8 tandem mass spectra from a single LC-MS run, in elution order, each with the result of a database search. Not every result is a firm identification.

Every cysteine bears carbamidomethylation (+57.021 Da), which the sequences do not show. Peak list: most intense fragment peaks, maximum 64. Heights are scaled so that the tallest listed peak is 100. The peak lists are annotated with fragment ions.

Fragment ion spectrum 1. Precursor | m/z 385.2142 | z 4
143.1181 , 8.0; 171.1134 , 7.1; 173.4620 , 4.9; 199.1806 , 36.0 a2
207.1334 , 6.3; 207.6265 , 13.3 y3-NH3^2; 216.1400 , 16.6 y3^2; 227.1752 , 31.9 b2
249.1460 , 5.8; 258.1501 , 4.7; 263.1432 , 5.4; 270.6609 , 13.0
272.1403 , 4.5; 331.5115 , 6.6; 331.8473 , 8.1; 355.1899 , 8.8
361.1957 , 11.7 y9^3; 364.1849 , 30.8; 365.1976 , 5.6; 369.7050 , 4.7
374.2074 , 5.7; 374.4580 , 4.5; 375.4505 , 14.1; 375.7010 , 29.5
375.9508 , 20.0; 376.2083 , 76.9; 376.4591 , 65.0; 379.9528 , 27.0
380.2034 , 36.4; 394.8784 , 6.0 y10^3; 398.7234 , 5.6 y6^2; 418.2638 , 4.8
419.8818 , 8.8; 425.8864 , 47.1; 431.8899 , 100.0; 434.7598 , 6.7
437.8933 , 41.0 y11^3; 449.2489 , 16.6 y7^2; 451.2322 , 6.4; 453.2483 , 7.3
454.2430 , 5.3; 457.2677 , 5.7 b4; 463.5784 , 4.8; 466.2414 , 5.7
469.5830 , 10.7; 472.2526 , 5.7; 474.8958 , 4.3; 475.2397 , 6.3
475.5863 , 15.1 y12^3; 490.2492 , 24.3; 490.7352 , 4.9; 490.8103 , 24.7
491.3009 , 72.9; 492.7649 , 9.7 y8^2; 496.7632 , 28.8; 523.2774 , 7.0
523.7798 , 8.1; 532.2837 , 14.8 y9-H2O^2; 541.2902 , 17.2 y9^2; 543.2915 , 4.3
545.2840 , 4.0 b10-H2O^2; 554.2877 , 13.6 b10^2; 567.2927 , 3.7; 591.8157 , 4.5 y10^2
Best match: LLETPSTLHDQKR, probability 99%
Source protein: Exocyst complex component 2 (Exoc2, Q9D4H1)

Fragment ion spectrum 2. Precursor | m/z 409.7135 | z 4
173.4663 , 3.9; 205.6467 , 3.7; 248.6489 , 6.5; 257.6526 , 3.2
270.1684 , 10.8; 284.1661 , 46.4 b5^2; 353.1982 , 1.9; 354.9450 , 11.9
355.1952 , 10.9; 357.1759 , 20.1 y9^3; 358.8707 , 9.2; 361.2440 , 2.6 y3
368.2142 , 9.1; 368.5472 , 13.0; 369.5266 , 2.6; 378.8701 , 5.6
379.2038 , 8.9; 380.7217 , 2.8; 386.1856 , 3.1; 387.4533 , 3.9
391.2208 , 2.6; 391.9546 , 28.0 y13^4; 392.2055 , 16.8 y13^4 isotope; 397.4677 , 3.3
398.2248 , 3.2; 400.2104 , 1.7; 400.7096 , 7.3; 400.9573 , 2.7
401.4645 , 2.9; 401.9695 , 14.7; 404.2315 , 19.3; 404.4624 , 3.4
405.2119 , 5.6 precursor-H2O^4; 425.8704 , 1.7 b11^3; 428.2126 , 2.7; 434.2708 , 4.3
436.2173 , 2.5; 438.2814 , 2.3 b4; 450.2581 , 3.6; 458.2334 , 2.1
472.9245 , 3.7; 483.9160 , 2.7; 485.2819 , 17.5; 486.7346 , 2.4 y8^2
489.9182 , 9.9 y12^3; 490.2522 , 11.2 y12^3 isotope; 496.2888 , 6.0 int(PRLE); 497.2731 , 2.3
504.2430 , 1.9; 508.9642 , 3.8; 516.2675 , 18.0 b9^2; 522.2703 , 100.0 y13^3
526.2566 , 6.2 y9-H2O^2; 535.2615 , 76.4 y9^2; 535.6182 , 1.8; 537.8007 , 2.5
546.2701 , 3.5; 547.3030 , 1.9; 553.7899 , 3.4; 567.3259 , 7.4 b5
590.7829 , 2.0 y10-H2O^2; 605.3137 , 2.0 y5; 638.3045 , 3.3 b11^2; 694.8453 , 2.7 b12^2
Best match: APRLEPTHEEDLTK, probability 99%
Source protein: N-terminal EF-hand calcium-binding protein 3 (Necab3, Q9D6J4)

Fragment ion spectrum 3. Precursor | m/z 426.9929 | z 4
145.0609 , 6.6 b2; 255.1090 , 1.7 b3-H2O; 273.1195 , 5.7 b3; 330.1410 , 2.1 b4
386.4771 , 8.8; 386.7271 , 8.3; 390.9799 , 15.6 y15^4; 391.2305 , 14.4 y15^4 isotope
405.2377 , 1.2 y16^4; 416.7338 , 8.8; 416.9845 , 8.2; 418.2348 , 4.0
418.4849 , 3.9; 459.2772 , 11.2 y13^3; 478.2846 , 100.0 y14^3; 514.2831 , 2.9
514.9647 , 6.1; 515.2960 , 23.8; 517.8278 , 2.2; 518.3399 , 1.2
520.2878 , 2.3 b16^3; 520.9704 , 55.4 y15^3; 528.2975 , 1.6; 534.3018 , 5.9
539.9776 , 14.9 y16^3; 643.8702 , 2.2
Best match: SGQGPGSRAPSPRLPIK, probability 90%
Source protein: WAS/WASL-interacting protein family member 3 (Wipf3, P0C7L0)

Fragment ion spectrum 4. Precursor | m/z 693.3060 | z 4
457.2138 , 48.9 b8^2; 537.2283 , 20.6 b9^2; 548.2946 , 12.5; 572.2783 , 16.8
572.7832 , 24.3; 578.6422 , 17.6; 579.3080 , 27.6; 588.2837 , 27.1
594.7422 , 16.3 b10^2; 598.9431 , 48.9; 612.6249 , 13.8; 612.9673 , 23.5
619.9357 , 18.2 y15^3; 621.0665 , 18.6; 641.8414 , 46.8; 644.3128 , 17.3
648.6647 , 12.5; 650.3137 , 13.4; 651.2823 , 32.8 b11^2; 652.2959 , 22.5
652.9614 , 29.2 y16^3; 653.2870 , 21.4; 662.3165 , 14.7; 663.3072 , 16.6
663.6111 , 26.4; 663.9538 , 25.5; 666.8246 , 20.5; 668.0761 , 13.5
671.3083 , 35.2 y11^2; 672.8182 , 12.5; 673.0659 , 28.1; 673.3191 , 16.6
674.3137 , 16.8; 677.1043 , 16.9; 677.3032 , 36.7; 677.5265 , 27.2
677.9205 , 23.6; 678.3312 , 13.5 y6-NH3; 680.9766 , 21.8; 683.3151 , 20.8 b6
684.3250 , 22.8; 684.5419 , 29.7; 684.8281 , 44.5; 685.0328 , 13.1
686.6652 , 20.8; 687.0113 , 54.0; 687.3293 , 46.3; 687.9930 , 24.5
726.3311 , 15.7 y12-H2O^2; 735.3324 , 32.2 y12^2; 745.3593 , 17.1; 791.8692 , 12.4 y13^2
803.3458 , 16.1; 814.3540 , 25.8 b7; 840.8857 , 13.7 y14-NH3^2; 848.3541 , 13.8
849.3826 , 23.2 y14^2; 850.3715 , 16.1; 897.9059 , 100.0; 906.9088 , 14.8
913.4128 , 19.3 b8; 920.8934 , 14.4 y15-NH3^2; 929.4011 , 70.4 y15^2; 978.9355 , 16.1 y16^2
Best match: RPGNEEMVCDLQTQECQGQTHPR, probability 90%
Source protein: Monocarboxylate transporter 14 (Slc16a14, Q8K1C7)

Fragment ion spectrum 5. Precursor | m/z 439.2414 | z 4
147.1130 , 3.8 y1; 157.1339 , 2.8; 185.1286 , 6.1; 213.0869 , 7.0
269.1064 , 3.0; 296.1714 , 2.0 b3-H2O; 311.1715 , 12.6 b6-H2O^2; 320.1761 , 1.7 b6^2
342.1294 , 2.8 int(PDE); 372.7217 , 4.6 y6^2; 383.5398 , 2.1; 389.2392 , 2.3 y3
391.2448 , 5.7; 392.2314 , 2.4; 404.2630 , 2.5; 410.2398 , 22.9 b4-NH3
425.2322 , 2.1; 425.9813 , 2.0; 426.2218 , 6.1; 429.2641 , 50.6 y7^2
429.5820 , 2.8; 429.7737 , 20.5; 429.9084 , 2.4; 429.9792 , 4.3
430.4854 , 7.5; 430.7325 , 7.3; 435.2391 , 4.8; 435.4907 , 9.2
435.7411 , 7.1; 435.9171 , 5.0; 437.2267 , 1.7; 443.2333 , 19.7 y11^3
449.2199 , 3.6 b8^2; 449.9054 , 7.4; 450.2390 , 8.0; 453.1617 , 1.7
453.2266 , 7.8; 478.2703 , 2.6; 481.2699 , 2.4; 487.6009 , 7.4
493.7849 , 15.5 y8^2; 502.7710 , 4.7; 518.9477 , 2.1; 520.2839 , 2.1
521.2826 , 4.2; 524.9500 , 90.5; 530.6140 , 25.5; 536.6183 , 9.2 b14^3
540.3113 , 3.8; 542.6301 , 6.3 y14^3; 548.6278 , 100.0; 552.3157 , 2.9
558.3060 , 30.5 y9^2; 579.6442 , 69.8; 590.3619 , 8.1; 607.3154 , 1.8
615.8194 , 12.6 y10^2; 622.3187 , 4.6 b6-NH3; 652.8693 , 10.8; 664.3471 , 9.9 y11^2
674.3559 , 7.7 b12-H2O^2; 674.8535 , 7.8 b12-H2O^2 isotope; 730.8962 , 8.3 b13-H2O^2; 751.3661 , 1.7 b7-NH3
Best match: QGKIPDEELRQALEK, probability 99%

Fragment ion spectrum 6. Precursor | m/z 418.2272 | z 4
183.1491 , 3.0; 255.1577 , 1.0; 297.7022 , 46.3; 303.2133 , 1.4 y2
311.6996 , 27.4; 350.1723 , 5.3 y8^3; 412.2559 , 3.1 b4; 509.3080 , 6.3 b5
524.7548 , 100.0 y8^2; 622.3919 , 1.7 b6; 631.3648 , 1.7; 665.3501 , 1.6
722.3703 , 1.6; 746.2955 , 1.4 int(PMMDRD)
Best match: LGIQPIPMMDRDKR, probability 90%

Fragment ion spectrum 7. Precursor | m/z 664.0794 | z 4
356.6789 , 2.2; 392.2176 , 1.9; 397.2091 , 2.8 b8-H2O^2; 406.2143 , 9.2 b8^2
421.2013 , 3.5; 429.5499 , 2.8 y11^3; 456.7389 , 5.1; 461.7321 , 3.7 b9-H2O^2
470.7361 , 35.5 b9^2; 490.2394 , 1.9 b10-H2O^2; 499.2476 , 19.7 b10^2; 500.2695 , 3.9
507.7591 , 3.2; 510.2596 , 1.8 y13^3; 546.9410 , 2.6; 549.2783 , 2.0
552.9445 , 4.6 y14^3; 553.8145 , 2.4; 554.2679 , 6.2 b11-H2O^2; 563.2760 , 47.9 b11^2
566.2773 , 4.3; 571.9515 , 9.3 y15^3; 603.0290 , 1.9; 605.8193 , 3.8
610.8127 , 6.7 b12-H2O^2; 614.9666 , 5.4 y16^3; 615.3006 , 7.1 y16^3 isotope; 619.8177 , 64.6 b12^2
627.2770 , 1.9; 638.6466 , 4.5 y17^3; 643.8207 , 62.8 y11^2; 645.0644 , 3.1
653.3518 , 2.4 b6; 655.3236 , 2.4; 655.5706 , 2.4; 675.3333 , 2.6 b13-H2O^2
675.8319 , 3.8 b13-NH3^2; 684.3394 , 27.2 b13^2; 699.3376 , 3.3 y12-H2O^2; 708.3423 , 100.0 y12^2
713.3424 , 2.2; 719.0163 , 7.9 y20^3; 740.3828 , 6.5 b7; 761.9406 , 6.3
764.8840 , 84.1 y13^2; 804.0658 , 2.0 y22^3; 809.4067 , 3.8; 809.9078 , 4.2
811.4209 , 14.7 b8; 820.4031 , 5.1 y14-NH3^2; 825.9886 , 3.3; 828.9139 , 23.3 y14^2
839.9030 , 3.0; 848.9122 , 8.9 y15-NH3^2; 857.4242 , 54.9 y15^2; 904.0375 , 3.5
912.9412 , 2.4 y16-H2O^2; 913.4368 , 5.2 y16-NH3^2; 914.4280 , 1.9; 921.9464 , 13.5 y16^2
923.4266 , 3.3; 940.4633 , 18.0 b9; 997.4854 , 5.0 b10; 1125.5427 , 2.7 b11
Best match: GWRVPGSAEGQLEPETAAEEVERR, probability 90%
Source protein: Transmembrane protein 132A (Tmem132a, Q922P8)

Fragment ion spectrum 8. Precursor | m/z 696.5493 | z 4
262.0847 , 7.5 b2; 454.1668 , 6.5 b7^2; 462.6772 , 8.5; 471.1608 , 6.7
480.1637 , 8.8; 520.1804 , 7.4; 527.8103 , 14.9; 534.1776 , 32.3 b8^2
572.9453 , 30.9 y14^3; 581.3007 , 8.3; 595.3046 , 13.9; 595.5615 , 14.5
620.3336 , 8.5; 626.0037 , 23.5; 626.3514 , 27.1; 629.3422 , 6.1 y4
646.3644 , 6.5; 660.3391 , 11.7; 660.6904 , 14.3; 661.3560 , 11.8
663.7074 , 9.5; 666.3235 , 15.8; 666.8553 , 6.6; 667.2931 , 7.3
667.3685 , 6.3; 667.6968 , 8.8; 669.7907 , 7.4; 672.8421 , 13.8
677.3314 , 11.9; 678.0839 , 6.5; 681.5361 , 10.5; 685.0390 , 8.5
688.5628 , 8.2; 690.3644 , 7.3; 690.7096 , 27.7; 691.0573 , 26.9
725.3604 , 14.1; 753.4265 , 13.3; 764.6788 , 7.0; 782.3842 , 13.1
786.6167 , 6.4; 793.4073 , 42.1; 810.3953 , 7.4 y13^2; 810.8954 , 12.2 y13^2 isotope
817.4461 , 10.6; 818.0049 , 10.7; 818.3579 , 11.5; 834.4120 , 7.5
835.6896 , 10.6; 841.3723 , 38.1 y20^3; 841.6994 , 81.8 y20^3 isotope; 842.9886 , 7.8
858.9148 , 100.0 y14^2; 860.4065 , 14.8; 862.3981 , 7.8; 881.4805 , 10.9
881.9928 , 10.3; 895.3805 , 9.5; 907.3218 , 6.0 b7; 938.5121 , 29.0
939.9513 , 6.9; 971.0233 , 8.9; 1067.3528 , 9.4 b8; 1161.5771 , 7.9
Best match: TCACHYNCPGDNDIFESLYYRK, probability 60% / another sequence or form, probability 40%

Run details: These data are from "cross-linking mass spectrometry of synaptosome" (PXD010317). Source organism: Mus musculus. Sample conditions: run type: fraction series; strain: C57BL/6; material: hippocampus; extract: synaptosome fraction; treatment: DSSO cross-linking; fraction: SCX fraction 19. Digest: trypsin. Fragmentation by CID; spectra measured on LTQ Orbitrap Elite.